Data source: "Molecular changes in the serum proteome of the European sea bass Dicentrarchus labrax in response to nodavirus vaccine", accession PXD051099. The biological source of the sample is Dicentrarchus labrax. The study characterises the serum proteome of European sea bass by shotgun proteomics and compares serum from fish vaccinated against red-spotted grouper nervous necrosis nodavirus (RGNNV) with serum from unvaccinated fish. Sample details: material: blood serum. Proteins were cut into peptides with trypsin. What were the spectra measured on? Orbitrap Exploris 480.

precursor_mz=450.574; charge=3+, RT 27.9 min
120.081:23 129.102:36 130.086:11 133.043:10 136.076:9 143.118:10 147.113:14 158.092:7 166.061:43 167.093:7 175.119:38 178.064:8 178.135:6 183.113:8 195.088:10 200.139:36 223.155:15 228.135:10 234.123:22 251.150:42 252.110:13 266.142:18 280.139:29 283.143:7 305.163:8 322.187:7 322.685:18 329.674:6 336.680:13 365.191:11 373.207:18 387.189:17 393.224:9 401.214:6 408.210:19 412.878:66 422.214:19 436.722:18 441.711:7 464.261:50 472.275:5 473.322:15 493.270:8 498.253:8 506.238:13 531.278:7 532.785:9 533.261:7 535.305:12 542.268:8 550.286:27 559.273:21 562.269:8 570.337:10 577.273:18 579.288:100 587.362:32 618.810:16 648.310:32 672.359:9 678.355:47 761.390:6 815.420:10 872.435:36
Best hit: IHNIGHVDAAFR, 0.99
Mods: none
Molecular formula: C60H92N20O16
Monoisotopic mass: 1348.7000 Da
Bonds covered: 11 of 11
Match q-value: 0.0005
Residues whose order the peaks leave open: none
Peak labels: 175.119 y1; 322.187 y2; 393.224 y3; 464.261 y4; 579.288 y5; 678.355 y6; 815.420 y7; 408.210 y7^2; 872.435 y8; 436.722 y8^2; 493.270 y9^2; 550.286 y10^2; 618.810 y11^2; 412.878 y11^3; 251.150 b2; 365.191 b3; 535.305 b5; 672.359 b6; 336.680 b6^2; 158.092 y1-NH3; 305.163 y2-NH3; 562.269 y5-NH3; 223.155 a2; 167.093 internal GH-CO; 195.088 internal GH; 200.139 internal NI-CO; 228.135 internal NI; 252.110 internal HN; 422.214 internal HNIG; 120.081 Imm-F